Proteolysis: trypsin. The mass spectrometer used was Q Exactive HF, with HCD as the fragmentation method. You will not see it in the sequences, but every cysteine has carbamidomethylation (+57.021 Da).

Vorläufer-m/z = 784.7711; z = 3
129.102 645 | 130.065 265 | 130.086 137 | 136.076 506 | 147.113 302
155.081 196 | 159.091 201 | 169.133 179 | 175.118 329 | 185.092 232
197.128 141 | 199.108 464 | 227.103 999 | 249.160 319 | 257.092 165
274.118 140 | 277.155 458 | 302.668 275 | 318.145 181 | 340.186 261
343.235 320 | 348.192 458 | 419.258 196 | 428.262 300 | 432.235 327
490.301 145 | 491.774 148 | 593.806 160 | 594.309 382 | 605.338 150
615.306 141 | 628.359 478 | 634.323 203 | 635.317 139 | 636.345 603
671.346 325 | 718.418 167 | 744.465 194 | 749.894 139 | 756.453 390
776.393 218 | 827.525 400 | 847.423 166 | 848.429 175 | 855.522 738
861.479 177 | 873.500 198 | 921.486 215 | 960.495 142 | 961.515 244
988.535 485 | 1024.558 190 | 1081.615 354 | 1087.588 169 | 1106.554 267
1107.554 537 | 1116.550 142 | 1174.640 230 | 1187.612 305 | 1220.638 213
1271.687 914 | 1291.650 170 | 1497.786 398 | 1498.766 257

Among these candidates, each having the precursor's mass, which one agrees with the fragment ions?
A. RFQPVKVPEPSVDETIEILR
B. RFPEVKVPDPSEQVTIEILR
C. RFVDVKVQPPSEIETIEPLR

RFQPVKVPEPSVDETIEILR, option A. Matches among the b and y ions: 15 for A, 2 for B and 1 for C.

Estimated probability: 99%
Fragment matches:
- 175.118: y(1)
- 744.465: y(6)
- 873.500: y(7)
- 988.535: y(8)
- 1087.588: y(9)
- 1174.640: y(10)
- 1271.687: y(11)
- 636.345: y(11)^2
- 1497.786: y(13)
- 432.235: b(3)
- 628.359: b(5)
- 756.453: b(6)
- 855.522: b(7)
- 428.262: b(7)^2
- 1081.615: b(9)
- 419.258: b(7)-H2O^2
- 827.525: a(7)